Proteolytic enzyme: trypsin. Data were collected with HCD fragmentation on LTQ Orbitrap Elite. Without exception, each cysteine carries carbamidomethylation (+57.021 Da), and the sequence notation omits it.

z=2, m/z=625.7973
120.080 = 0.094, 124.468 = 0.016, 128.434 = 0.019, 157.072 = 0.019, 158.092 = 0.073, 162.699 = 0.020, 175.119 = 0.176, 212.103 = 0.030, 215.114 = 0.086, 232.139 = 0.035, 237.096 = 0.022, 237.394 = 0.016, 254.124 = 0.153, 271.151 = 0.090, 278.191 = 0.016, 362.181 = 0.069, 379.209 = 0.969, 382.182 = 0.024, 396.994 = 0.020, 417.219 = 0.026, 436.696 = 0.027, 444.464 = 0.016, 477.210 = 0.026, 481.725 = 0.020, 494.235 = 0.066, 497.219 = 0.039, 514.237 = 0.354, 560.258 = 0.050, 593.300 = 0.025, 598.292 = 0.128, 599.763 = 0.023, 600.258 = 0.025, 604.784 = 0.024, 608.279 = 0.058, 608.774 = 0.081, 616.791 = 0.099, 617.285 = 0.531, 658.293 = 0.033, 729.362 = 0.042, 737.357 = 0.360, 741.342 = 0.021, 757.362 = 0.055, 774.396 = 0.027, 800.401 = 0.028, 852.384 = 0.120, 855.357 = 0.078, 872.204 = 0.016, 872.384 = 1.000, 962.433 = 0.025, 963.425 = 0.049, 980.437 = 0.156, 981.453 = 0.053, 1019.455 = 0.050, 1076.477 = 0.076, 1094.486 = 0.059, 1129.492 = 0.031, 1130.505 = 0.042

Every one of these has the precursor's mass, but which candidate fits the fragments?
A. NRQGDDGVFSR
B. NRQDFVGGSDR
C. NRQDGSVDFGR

Select C (NRQDGSVDFGR). The counts of b and y ions that match are 5 for A, 7 for B and 16 for C.

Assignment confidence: very high
Peak labels: 872.384 [b8]; 379.209 [y3]; 617.285 [precursor-NH3²⁺]; 737.357 [y7]; 514.237 [b4]; 175.119 [y1]; 980.437 [y9]; 254.124 [b2-NH3]; 852.384 [y8]; 616.791 [precursor-H2O²⁺]; 120.080 [F immonium]; 271.151 [b2]; 215.114 [y2-NH3]; 855.357 [b8-NH3]; 1076.477 [b10]; 158.092 [y1-NH3]; 362.181 [y3-NH3]; 494.235 [y4]; 757.362 [b7]; 560.258 [y10-NH3²⁺]; 1019.455 [b9]; 729.362 [a7]; 232.139 [y2]; 658.293 [b6]; 436.696 [b8²⁺]; 477.210 [y4-NH3]; 593.300 [y5]; 962.433 [y9-H2O]; 382.182 [b3-NH3]